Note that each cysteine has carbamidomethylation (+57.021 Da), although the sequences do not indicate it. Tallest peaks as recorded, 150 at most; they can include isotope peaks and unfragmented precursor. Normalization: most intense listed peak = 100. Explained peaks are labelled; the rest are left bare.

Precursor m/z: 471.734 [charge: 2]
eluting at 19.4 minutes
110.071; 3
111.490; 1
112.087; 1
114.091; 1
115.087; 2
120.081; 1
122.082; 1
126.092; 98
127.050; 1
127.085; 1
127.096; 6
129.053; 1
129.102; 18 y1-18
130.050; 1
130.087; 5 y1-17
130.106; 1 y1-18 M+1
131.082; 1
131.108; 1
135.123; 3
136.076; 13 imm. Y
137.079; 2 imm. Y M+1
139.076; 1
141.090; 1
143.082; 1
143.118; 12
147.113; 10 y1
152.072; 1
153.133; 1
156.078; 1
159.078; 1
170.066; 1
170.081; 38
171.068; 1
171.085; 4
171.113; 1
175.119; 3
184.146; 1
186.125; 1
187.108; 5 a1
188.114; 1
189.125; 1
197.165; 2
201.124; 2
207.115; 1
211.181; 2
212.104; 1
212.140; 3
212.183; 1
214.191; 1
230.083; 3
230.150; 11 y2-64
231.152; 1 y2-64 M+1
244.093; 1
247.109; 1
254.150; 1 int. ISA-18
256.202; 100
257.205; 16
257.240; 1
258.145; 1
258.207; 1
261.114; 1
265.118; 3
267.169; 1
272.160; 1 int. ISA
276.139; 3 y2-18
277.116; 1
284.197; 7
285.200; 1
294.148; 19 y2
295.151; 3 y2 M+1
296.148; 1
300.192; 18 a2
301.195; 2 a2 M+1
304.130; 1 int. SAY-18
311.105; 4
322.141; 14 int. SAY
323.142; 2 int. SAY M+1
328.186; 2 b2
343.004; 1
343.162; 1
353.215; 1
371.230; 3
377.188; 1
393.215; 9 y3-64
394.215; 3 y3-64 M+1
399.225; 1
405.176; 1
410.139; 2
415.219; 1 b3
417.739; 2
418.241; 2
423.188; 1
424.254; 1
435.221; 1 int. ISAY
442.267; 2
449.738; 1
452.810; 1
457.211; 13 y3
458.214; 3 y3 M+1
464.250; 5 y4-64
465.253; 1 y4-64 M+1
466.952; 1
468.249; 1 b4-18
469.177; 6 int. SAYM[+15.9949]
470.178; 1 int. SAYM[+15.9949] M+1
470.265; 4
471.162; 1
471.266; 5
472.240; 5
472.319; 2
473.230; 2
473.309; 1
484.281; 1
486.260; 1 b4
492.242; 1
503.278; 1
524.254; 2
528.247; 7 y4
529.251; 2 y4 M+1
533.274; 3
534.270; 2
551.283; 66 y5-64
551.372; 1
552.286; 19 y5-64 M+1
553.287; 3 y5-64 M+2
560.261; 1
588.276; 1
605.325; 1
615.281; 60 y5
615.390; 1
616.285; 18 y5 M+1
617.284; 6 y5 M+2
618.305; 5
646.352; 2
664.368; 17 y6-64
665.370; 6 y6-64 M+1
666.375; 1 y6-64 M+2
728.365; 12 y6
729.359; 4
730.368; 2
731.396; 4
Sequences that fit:
1) K[+86.0004]ISAYM[+15.9949]K | firm, 99%
Formula: C41H67N9O14S; Theoretical neutral mass: 941.4528 Da; Share of listed intensity explained: 48%; Cleavages seen: 6 of 6; Neutral mass: 941.453 Da; Residues whose order the peaks leave open: none

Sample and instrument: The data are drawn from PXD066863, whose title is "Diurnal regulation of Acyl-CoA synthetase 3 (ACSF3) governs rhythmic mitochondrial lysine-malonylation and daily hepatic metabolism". Species: Mus musculus. Proteins were digested with trypsin. Spectra were recorded on Orbitrap Exploris 480 using HCD fragmentation.